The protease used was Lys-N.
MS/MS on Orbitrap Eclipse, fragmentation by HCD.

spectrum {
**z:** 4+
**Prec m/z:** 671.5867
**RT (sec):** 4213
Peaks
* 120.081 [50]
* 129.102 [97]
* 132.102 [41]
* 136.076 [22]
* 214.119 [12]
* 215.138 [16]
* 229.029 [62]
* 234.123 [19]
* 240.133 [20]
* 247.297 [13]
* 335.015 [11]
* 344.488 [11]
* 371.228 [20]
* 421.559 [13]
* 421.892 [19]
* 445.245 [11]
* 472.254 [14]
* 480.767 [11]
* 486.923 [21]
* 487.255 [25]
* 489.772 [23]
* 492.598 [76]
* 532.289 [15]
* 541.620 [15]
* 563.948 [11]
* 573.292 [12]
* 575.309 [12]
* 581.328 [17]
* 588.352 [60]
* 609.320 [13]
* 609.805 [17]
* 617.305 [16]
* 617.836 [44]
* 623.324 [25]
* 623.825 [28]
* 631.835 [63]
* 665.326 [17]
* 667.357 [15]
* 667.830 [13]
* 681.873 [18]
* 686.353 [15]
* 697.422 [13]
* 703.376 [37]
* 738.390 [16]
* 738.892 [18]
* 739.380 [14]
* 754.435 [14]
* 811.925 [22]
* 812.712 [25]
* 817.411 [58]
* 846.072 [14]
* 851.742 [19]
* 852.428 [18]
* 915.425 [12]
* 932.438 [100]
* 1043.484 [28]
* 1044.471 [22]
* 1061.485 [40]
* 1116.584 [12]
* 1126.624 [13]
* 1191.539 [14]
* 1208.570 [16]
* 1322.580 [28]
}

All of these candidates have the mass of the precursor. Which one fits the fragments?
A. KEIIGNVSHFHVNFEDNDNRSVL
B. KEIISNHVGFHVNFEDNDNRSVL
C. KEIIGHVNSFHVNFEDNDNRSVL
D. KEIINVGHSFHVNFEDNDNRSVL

KEIINVGHSFHVNFEDNDNRSVL, candidate D. In terms of matched b and y ions, the counts are 18 for A, 17 for B, 17 for C and 20 for D.

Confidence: 99%
Annotation: 132.10 (y1), 588.35 (y5), 703.38 (y6), 817.41 (y7), 932.44 (y8), 1061.49 (y9), 1208.57 (y10), 1322.58 (y11), 1043.48 (y18 2+), 852.43 (y22 3+), 371.23 (b3), 697.42 (b6), 754.44 (b7), 489.77 (b9 2+), 631.84 (b11 2+), 421.56 (b11 3+), 738.39 (b13 2+), 492.60 (b13 3+), 811.93 (b14 2+), 541.62 (b14 3+), 686.35 (y6-NH3), 915.43 (y8-NH3), 1044.47 (y9-NH3), 1191.54 (y10-NH3), 240.13 (b2-H2O), 581.33 (b5-NH3), 480.77 (b9-H2O 2+), 623.32 (b11-NH3 2+), 214.12 (internal NV), 120.08 (imm. F), 421.89 (b11 3+ isotope), 623.83 (b11-NH3 2+ isotope), 738.89 (b13 2+ isotope)